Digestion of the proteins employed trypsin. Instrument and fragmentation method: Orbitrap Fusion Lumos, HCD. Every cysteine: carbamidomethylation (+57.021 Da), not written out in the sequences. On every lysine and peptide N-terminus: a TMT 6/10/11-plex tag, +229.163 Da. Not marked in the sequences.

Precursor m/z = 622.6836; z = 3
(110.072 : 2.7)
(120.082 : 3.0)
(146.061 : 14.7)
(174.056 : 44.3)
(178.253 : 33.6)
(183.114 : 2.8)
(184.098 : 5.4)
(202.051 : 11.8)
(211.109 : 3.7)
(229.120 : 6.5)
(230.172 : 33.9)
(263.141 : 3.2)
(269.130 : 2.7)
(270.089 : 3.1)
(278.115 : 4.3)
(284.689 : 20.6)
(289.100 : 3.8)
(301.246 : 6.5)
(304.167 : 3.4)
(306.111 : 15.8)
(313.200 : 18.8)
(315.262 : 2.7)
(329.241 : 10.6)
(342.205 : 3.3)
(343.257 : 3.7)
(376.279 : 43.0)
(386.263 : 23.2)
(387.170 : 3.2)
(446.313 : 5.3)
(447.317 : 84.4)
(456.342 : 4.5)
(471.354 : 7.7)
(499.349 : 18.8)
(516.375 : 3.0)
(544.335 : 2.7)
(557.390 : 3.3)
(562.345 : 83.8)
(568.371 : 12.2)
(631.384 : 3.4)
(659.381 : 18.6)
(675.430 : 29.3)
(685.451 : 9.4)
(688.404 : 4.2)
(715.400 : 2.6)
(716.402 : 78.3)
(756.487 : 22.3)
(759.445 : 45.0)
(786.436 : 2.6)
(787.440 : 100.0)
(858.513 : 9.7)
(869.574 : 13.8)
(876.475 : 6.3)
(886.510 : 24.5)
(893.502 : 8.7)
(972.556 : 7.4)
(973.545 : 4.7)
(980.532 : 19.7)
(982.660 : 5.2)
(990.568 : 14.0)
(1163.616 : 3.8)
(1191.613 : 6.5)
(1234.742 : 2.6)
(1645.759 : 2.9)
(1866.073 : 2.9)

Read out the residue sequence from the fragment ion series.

With m/z 622.6836 and charge 3+, the precursor has a neutral mass of 1865.029 Da.

Starting from water plus a proton (19.018), the y series reads from the C-terminus:
y1 376.279: +357.261 = K(+229.16)
y2 447.317: +71.038 = A
y3 562.345: +115.028 = D
y4 675.430: +113.085 = L/I
y? 893.502: +218.072 = a gap, perhaps A + M(+15.99), or M + S
y? 980.532: +87.030 = S
Last y -> MH+ (whole peptide): 885.50 = residues left unassigned

b-ion ladder, read starting at the N-terminus, from a single proton (1.007):
b1 329.241: +328.234 = V with the terminal +229.16
b2 386.263: +57.022 = G
b3 499.349: +113.086 = L/I
b4 659.381: +160.032 = C(+57.02)
b5 716.402: +57.021 = G
b6 787.440: +71.038 = A
b7 886.510: +99.070 = V
b8 973.545: +87.035 = S
b? 1191.613: +218.068 = a gap, perhaps A + M(+15.99), or M + S

Putting the steps together: VGLCGAVS[218.068 Da]LDAK. This is not a full sequence. Leu and Ile weigh the same, so both are written L.

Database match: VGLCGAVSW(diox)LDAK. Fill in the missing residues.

218.068 Da is W(diox), whose residues add up to 218.069.
Peptide mass: 1865.012 Da (calculated).

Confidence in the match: 90%
What each peak is:
* 229.120 = internal-LD
* 230.172 = whole tag
* 278.115 = internal-SW(diox)-CO
* 289.100 = internal-CGA
* 301.246 = a1
* 306.111 = internal-SW(diox)
* 329.241 = b1
* 376.279 = y1
* 386.263 = b2
* 447.317 = y2
* 471.354 = a3
* 499.349 = b3
* 544.335 = y3-H2O
* 562.345 = y3
* 631.384 = a4
* 659.381 = b4
* 675.430 = y4
* 688.404 = a5
* 716.402 = b5
* 759.445 = a6
* 787.440 = b6
* 858.513 = a7
* 876.475 = y5-NH3
* 886.510 = b7
* 893.502 = y5
* 973.545 = b8
* 980.532 = y6
* 1163.616 = a9
* 1191.613 = b9